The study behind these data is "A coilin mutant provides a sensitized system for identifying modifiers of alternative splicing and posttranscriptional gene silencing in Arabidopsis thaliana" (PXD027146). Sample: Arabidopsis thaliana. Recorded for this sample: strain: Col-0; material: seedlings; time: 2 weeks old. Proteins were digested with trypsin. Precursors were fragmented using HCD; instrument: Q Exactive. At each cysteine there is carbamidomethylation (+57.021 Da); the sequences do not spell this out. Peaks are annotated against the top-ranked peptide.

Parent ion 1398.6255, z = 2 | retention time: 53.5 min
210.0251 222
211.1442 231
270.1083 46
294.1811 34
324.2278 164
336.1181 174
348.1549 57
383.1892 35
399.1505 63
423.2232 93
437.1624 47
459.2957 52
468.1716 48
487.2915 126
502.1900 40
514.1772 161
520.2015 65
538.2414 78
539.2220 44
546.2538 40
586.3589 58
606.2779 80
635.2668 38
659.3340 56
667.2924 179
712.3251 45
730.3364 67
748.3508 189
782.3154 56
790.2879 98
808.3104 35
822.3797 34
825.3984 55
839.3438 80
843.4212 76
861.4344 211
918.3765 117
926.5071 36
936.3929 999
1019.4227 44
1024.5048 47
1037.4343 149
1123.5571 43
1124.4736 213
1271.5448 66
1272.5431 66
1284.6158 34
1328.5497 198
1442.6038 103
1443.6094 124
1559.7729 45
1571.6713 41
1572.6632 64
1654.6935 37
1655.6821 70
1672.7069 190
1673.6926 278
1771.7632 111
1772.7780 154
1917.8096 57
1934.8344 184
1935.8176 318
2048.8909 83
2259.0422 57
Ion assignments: 423.22 = y3 +FEK; 538.24 = y4 +D; 667.29 = y5 +E; 782.32 = y6 +D; 839.34 = y7 +G; 936.39 = y8 +P; 1037.43 = y9 +T; 1124.47 = y10 +S; 1271.54 = y11 +F; 1328.55 = y12 +G; 1443.61 = y13 +N[+0.9840]; 1572.66 = y14 +E; 1673.69 = y15 +T; 1772.78 = y16 +V; 1935.82 = y17 +Y; 2048.89 = y18 +I; 635.27 = b6; 748.35 = b7 +L; 861.43 = b8 +I; 1024.50 = b9 +Y; 1123.56 = b10 +V; 2259.04 = b21; 918.38 = y8-H2O; 1019.42 = y9-H2O; 1655.68 = y15-H2O; 1917.81 = y17-H2O; 348.15 = b3-H2O; 520.20 = b5-H2O; 730.34 = b7-H2O; 843.42 = b8-H2O; 211.14 = int(PL); 270.11 = int(GDP); 324.23 = int(PLI); 336.12 = int(YGD); 383.19 = int(GDPL); 399.15 = int(PGDE); 487.29 = int(PLIY); 514.18 = int(PGDED); 586.36 = int(PLIYV); 1272.54 = y11+i
Top hit: TTYGDPLIYVTEN[+0.9840]GFSTPGDEDFEK, 55% or TTYGDPLIYVTENGFSTPGDEDFEK selected as M+1, 20%
The extra dalton could be deamidation or an isotope peak.
Precursor neutral mass: 2795.236 Da